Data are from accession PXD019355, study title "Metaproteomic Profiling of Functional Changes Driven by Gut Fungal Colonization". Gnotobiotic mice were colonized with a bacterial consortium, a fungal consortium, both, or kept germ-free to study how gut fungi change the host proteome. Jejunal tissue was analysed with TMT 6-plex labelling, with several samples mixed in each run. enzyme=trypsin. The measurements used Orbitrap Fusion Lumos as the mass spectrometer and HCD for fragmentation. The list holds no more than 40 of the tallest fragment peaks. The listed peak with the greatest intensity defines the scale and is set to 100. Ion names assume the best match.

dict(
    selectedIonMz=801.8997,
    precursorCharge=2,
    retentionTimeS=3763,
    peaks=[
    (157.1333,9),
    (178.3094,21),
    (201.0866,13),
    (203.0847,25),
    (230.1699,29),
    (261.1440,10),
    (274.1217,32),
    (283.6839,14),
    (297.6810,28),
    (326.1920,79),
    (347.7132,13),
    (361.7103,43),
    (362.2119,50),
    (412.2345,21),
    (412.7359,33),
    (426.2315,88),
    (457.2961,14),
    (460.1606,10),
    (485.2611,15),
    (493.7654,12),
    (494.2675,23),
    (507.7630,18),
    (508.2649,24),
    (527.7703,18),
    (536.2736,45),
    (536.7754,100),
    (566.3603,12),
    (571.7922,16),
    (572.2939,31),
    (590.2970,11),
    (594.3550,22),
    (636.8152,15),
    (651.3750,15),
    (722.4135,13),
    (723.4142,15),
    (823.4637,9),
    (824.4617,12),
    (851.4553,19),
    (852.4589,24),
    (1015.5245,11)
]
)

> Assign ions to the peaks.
{"y2": 261.1440, "b3": 457.2961, "b4": 594.3550, "b5": 651.3750, "b6": 722.4135, "b7": 851.4553, "b7^2": 426.2315, "b8^2": 507.7630, "b9^2": 536.2736, "b10^2": 571.7922, "a4": 566.3603, "a7": 823.4637, "intact tag": 230.1699}

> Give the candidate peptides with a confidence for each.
{"(tmt)-IGGHGAEYGAEALE": "high, 99%"}

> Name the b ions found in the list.
b3, b4, b5, b6, b7, b8, b9 and b10.